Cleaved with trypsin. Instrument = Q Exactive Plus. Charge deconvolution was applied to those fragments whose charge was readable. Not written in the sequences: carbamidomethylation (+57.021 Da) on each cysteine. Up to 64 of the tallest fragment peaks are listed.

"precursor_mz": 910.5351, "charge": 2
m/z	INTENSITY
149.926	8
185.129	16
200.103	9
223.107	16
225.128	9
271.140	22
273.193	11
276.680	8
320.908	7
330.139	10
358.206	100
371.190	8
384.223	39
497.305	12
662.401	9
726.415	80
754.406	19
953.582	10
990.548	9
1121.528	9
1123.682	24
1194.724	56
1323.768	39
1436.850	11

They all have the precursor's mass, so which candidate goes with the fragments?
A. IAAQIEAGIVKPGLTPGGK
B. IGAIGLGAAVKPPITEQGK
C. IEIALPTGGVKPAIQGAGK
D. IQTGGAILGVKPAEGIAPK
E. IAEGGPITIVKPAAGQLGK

Best fit: A
Ion matches (b and y): 11 for A, 0 for B, 0 for C, 0 for D and 2 for E.

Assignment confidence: almost certain, 99%
Annotated peaks: 358.206 (y4), 726.415 (y8), 1194.724 (y13), 384.223 (b4), 1323.768 (y14), 1123.682 (y12), 271.140 (int. AAQ), 754.406 (b8), 185.129 (b2), 497.305 (b5), 1436.850 (y15), 953.582 (y10), 200.103 (int. AQ), 371.190 (int. QIE)